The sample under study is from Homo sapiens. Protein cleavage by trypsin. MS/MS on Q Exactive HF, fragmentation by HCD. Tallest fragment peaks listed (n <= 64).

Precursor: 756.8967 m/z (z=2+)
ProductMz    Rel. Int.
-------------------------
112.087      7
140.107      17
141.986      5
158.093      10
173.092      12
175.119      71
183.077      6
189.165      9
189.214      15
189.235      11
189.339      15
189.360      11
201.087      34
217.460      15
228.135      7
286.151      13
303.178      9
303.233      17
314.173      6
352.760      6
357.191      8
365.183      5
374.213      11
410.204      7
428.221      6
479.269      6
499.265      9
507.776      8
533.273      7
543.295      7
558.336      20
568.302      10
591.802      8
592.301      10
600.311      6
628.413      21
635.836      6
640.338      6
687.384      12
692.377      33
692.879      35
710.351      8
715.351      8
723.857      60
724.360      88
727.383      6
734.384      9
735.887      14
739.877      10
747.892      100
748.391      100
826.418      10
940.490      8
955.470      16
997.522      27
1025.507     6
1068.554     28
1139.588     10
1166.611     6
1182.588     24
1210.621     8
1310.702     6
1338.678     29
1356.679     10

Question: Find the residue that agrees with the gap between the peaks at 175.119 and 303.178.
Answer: The two peaks differ by 128.059; this matches glutamine (Q), residue mass 128.059.

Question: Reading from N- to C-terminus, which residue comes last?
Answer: It is arginine (R).

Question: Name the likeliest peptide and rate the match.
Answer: EALNAGNREK[Propionyl]AQR (confidence 90%)

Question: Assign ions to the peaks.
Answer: 175.119 y1 | 303.178 y2 | 374.213 y3 | 558.336 y4 | 687.384 y5 | 479.269 y7^2 | 507.776 y8^2 | 543.295 y9^2 | 600.311 y10^2 | 692.377 y12^2 | 201.087 b2 | 314.173 b3 | 428.221 b4 | 826.418 b8 | 955.470 b9 | 1139.588 b10 | 1210.621 b11 | 1338.678 b12 | 158.093 y1-NH3 | 286.151 y2-NH3 | 357.191 y3-NH3 | 940.490 y7-NH3 | 997.522 y8-NH3 | 499.265 y8-NH3^2 | 1068.554 y9-NH3 | 1182.588 y10-NH3 | 591.802 y10-NH3^2 | 183.077 b2-H2O | 410.204 b4-H2O | 173.092 a2 | 747.892 p-H2O^2 | 748.391 p-NH3^2 | 228.135 int(LN) | 112.087 Imm-R-NH3 | 592.301 y10-NH3^2 iso1 | 692.879 y12^2 iso1

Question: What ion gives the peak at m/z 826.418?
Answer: The ion observed at m/z 826.418 is b8. It represents the first 8 residues (EALNAGNR), charge 1+.

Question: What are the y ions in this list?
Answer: y1, y2, y3, y4, y5, y7, y8, y9, y10 and y12.

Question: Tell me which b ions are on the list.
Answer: b2, b3, b4, b8, b9, b10, b11 and b12.

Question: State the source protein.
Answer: DnaJ homolog subfamily B member 14 (DNAJB14, Q8TBM8), residues 17 to 29.